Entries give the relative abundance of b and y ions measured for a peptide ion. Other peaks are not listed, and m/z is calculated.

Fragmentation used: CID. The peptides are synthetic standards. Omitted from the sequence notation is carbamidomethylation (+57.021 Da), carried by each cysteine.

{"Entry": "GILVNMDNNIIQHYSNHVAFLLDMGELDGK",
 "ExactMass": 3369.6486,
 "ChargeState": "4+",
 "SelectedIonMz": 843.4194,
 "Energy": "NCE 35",
 "mz": [281.148, 284.197, 309.658, 319.161, 375.179, 383.265, 432.245, 489.234, 497.308, 515.597, 545.776, 553.612, 561.288, 582.622, 618.309, 619.310, 628.349, 654.829, 655.320, 682.663, 688.342, 704.363, 712.021, 725.349, 731.877, 743.376, 749.350, 763.044, 813.409, 838.753, 857.419, 864.377, 873.430, 876.767, 913.946, 918.456, 954.962, 971.461, 977.461, 980.477, 982.476, 996.804, 1029.827, 1032.010, 1056.515, 1075.522, 1084.546, 1087.520, 1090.545, 1141.063, 1144.062, 1197.605, 1197.630, 1200.604, 1237.613, 1254.147, 1257.626, 1308.650, 1311.660, 1314.647, 1325.688, 1372.161, 1405.691, 1407.719, 1437.681, 1462.747, 1470.213, 1494.703, 1600.779, 1612.779, 1712.842],
 "ab": [1, 6, 1, 1, 1, 5, 3, 2, 1, 1, 1, 1, 3, 1, 17, 6, 3, 1, 3, 1, 2, 3, 4, 1, 1, 2, 9, 5, 1, 1, 1, 18, 1, 5, 1, 6, 1, 1, 9, 4, 2, 100, 58, 2, 12, 1, 2, 2, 2, 10, 3, 15, 15, 1, 3, 4, 1, 5, 8, 2, 1, 1, 1, 1, 1, 1, 1, 1, 1, 1, 1],
 "ann": ["y5++", "b3", "y6++", "y3", "y7++", "b4", "y4", "y9++", "b5", "y14+++", "y10++", "y15+++", "y5", "y16+++", "y6", "y11++", "b6", "y12++", "b17+++", "y18+++", "b18+++", "y13++", "b19+++", "y19+++", "b13++", "b7", "y7", "y20+++", "b14++", "y22+++", "b8", "y8", "y16++", "y23+++", "b16++", "b24+++", "y17++", "b9", "y9", "b26+++", "b17++", "y26+++", "y27+++", "b18++", "b28+++", "b29+++", "b10", "y19++", "y10", "b20++", "y20++", "b21++", "b11", "y21++", "y11", "b22++", "y22++", "y12", "b23++", "y23++", "b12", "y24++", "b25++", "y13", "y25++", "b13", "b26++", "y26++", "y28++", "b29++", "b15"]}

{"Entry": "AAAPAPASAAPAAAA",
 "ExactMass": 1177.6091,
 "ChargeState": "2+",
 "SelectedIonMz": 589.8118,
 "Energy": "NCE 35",
 "mz": [214.119, 232.129, 303.166, 311.171, 382.208, 400.219, 471.256, 479.261, 542.293, 550.298, 629.325, 637.330, 700.362, 708.367, 779.405, 797.415, 868.452, 876.457, 947.495, 965.505, 1018.532, 1036.542, 1089.569, 1107.579],
 "ab": [5, 2, 1, 8, 60, 77, 40, 4, 10, 35, 25, 9, 4, 44, 95, 100, 1, 4, 7, 22, 31, 1, 1, 1],
 "ann": ["b3", "y3", "y4", "b4", "b5", "y5", "y6", "b6", "y7", "b7", "y8", "b8", "y9", "b9", "b10", "y10", "y11", "b11", "b12", "y12", "b13", "y13", "b14", "y14"]}

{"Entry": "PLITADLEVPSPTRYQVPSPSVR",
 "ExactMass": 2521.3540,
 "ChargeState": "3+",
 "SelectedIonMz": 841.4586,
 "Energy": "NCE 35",
 "mz": [274.187, 321.682, 324.228, 361.219, 371.216, 425.276, 435.246, 458.272, 496.313, 545.304, 611.340, 642.357, 724.424, 737.394, 741.425, 785.920, 827.446, 835.455, 853.467, 869.484, 891.475, 899.976, 941.009, 952.535, 956.518, 989.536, 1014.031, 1049.550, 1049.588, 1081.578, 1100.074, 1136.620, 1156.616, 1174.628, 1188.648, 1213.158, 1233.672, 1334.720, 1386.749, 1490.821, 1781.943],
 "ab": [1, 1, 5, 1, 1, 3, 1, 1, 3, 1, 7, 13, 5, 5, 4, 100, 3, 17, 8, 1, 5, 31, 17, 23, 18, 1, 36, 20, 20, 1, 60, 1, 51, 1, 1, 3, 1, 1, 1, 1, 1],
 "ann": ["y2", "y6++", "b3", "y3", "y7++", "b4", "y8++", "y4", "b5", "y5", "b6", "y6", "b7", "y13++", "y7", "y14++", "b15++", "y15++", "b8", "y8", "b16++", "y16++", "b17++", "b9", "y17++", "b18++", "y18++", "y19++", "b10", "b20++", "y20++", "b11", "y21++", "b22++", "y10", "y22++", "b12", "b13", "y12", "b14", "b16"]}

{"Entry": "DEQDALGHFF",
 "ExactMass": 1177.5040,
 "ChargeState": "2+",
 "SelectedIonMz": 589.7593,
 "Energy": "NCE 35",
 "mz": [166.086, 245.077, 313.155, 346.182, 373.135, 450.214, 467.725, 488.162, 507.220, 507.235, 532.246, 559.199, 620.319, 672.284, 691.356, 729.305, 806.383, 866.364, 934.442, 1013.432],
 "ab": [2, 11, 15, 1, 5, 12, 19, 8, 100, 100, 3, 21, 24, 28, 9, 7, 14, 14, 11, 16],
 "ann": ["y1", "b2", "y2", "y6++", "b3", "y3", "y8++", "b4", "b9++", "y4", "y9++", "b5", "y5", "b6", "y6", "b7", "y7", "b8", "y8", "b9"]}

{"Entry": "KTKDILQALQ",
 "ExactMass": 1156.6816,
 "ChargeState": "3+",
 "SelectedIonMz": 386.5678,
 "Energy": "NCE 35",
 "mz": [147.076, 230.150, 237.140, 260.160, 331.198, 350.224, 358.245, 414.253, 449.771, 459.256, 464.777, 506.314, 515.301, 586.356, 685.424, 699.440, 800.451, 827.499, 898.536],
 "ab": [23, 1, 1, 2, 1, 4, 2, 4, 37, 1, 1, 100, 8, 1, 1, 2, 1, 1, 1],
 "ann": ["y1", "b2", "b4++", "y2", "y3", "b6++", "b3", "b7++", "b8++", "y4", "y8++", "b9++", "y9++", "b5", "y6", "b6", "y7", "b7", "b8"]}

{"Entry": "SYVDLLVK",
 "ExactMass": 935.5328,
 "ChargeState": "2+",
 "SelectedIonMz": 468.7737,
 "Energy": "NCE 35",
 "mz": [147.113, 246.181, 251.103, 343.726, 350.171, 359.265, 425.258, 472.349, 578.282, 587.376, 686.445, 691.366, 790.435, 849.508],
 "ab": [1, 2, 36, 1, 6, 1, 2, 1, 1, 17, 100, 2, 4, 1],
 "ann": ["y1", "y2", "b2", "y6++", "b3", "y3", "y7++", "y4", "b5", "y5", "y6", "b6", "b7", "y7"]}

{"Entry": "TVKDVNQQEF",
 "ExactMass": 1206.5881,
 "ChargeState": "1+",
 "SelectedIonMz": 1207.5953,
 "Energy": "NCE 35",
 "mz": [423.187, 444.245, 543.314, 551.246, 657.357, 665.289, 764.357, 785.415, 879.384, 913.474, 1007.479, 1042.516, 1106.548],
 "ab": [4, 2, 12, 2, 14, 13, 6, 22, 9, 38, 100, 62, 6],
 "ann": ["y3", "b4", "b5", "y4", "b6", "y5", "y6", "b7", "y7", "b8", "y8", "b9", "y9"]}

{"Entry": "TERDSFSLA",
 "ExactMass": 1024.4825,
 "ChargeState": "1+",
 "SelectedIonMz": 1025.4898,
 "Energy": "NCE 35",
 "mz": [387.199, 437.239, 502.226, 524.271, 589.258, 639.298, 736.326, 795.400, 823.358, 924.442, 936.442],
 "ab": [8, 1, 33, 1, 4, 1, 7, 100, 15, 6, 50],
 "ann": ["b3", "y4", "b4", "y5", "b5", "y6", "b6", "y7", "b7", "y8", "b8"]}

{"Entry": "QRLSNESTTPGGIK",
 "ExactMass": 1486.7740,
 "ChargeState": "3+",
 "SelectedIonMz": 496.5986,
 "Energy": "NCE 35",
 "mz": [143.087, 147.113, 159.113, 187.624, 236.150, 243.145, 260.197, 285.167, 286.674, 300.167, 317.218, 337.198, 364.688, 374.240, 380.714, 398.251, 408.204, 445.235, 458.728, 471.293, 485.283, 502.256, 509.252, 545.772, 572.340, 586.289, 599.326, 602.314, 614.799, 671.341, 673.388, 680.365, 728.369, 760.420, 815.401, 889.463, 916.448, 1003.505, 1017.496],
 "ab": [1, 1, 1, 1, 1, 1, 1, 1, 1, 1, 1, 1, 8, 1, 2, 1, 8, 1, 1, 7, 100, 1, 2, 1, 6, 1, 1, 1, 1, 1, 9, 1, 2, 5, 1, 1, 1, 1, 1],
 "ann": ["b2++", "y1", "y3++", "y4++", "y5++", "b4++", "y2", "b2", "y6++", "b5++", "y3", "y7++", "b6++", "y4", "y8++", "b3", "b7++", "y9++", "b8++", "y5", "b4", "y10++", "b9++", "y11++", "y6", "b11++", "b5", "y12++", "b12++", "b13++", "y7", "y13++", "b6", "y8", "b7", "y9", "b8", "y10", "b9"]}

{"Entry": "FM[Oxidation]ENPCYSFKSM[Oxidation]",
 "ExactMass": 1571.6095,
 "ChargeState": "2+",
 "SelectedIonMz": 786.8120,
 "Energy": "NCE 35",
 "mz": [253.085, 295.111, 381.180, 424.154, 518.217, 528.249, 538.197, 575.239, 615.281, 635.249, 639.760, 660.773, 704.289, 713.278, 778.344, 795.280, 938.375, 958.343, 1035.427, 1045.375, 1149.470, 1192.444, 1278.513, 1320.539, 1407.571, 1425.548],
 "ab": [7, 12, 15, 9, 12, 18, 30, 4, 46, 7, 4, 2, 13, 8, 36, 3, 6, 27, 100, 10, 21, 14, 24, 11, 5, 1],
 "ann": ["y2", "b2", "y3", "b3", "y8++", "y4", "b4", "y9++", "y5", "b5", "y10++", "b10++", "b11++", "y11++", "y6", "b6", "y7", "b7", "y8", "b8", "y9", "b9", "y10", "b10", "b11", "y11"]}